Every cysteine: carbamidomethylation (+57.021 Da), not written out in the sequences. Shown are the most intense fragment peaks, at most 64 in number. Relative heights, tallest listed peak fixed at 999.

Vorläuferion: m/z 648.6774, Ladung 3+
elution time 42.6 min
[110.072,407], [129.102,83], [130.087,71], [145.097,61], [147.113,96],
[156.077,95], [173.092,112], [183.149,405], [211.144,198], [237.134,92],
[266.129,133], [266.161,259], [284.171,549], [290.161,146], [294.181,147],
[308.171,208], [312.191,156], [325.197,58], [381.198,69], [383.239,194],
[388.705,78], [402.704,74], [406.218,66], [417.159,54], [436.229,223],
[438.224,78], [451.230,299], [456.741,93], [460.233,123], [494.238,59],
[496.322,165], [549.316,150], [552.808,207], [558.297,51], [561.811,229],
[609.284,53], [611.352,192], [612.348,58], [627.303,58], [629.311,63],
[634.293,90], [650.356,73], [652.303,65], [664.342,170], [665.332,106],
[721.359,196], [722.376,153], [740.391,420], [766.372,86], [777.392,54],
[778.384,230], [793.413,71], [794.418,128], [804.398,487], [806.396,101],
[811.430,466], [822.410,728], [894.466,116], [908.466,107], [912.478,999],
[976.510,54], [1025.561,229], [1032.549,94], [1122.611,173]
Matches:
* GLHQLDGTPLTAEDIVHK, probability 99%
Theoretical neutral mass: 1943.0112 Da | Precursor mass error: -0.4 ppm | Matched intensity: 85% | Bond coverage: 15 of 17 | From protein: Secretogranin-3 (SCG3, Q8WXD2) | Residues: 137-154 | Stretches of unproven order: G1-H3
Annotated peaks: 110.07 = imm H, 129.10 = y1-H2O, 130.09 = y1-NH3, 145.10 = internal-TA-CO, 147.11 = y1, 173.09 = internal-TA, 183.15 = internal-PL-CO, 211.14 = internal-PL, 237.13 = internal-VH, 266.16 = y2-H2O, 284.17 = y2, 290.16 = b3-H2O, 294.18 = internal-TPL-H2O, 308.17 = b3, 312.19 = internal-TPL, 383.24 = y3, 402.70 = b8-H2O^2, 406.22 = y7^2, 417.16 = internal-TAED, 436.23 = b4, 451.23 = b9-H2O^2, 456.74 = y8^2, 460.23 = b9^2, 494.24 = internal-HQLD, 496.32 = y4, 549.32 = b5, 552.81 = y10-H2O^2, 558.30 = b11-H2O^2, 561.81 = y10^2, 611.35 = y5, 664.34 = b6, 721.36 = b7, 722.38 = y6-H2O, 740.39 = y6, 793.41 = y7-H2O, 794.42 = a8, 804.40 = b8-H2O, 811.43 = y7, 822.41 = b8, 894.47 = y8-H2O, 912.48 = y8, 1025.56 = y9, 1032.55 = b10, 1122.61 = y10

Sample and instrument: Species of origin: Homo sapiens. The experiment used HCD for fragmentation.